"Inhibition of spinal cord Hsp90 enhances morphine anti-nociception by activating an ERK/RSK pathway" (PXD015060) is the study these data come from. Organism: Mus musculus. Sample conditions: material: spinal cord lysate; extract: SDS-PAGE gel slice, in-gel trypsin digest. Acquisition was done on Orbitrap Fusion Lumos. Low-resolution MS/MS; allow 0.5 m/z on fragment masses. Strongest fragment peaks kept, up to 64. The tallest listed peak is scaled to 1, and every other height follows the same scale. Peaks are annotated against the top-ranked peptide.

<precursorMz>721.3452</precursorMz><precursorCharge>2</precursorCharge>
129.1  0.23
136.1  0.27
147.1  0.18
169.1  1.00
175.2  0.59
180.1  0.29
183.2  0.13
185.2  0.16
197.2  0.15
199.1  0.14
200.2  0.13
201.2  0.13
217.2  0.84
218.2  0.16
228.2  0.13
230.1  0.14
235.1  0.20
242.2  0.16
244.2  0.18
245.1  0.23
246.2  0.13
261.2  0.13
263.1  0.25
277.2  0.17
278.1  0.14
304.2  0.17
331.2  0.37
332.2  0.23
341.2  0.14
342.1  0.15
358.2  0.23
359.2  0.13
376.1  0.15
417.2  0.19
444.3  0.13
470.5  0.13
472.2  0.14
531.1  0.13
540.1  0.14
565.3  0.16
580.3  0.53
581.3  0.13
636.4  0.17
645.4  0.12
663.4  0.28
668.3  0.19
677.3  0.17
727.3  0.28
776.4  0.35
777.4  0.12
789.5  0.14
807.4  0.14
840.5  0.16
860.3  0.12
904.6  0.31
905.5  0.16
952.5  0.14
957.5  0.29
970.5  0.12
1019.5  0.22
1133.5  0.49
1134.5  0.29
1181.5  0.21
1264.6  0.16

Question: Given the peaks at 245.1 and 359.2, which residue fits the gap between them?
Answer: The spacing comes out at 114.1. That corresponds to asparagine (N), residue mass 114.0.

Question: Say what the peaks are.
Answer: 217.2 -> a(2), 175.2 -> y(1), 580.3 -> y(4), 331.2 -> a(3), 727.3 -> y(5), 136.1 -> imm(Y), 245.1 -> b(2), 417.2 -> y(3), 304.2 -> y(2), 840.5 -> y(6), 342.1 -> b(3)-NH3, 341.2 -> b(3)-H2O, 359.2 -> b(3), 581.3 -> y(4)+i

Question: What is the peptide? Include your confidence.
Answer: IMNDQLM[Oxidation]YLER
Estimated probability: 0.85
Competing matches: IM[Oxidation]NDQLMYLER, probability 0.15

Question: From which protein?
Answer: Glutamate carboxypeptidase 2 (Folh1, O35409), residues 665 to 675.

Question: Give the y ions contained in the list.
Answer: y1, y2, y3, y4, y5 and y6.

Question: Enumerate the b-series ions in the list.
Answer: b2 and b3.